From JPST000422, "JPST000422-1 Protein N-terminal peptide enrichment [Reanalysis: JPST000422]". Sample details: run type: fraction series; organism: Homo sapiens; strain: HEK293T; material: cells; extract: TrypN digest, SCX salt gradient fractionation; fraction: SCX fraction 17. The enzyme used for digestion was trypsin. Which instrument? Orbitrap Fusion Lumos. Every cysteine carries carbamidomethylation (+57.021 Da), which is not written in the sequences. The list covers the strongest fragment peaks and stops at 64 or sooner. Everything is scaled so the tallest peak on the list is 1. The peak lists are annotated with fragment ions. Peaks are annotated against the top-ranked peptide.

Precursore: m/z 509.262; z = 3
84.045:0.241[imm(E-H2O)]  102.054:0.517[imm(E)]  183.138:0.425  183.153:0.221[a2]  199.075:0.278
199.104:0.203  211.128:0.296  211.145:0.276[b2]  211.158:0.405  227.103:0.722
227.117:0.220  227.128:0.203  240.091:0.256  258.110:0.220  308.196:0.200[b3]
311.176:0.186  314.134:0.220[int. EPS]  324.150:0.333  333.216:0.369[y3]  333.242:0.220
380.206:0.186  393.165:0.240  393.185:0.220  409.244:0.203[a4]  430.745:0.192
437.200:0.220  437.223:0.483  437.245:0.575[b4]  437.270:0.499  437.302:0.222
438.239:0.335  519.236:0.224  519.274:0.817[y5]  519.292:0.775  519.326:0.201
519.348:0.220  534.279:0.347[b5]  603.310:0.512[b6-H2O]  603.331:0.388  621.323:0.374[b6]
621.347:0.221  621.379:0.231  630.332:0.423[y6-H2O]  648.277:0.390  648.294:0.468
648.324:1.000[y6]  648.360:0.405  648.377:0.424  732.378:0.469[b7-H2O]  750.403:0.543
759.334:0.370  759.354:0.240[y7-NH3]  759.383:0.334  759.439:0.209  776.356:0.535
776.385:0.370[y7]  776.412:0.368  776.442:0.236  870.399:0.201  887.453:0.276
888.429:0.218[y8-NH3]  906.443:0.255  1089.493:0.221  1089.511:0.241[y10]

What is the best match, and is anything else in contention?
PLPEPSEQEGESVK (confidence 0.99)

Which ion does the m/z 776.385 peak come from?
The peak at m/z 776.385 is y7: the last 7 residues (QEGESVK), charge 1+.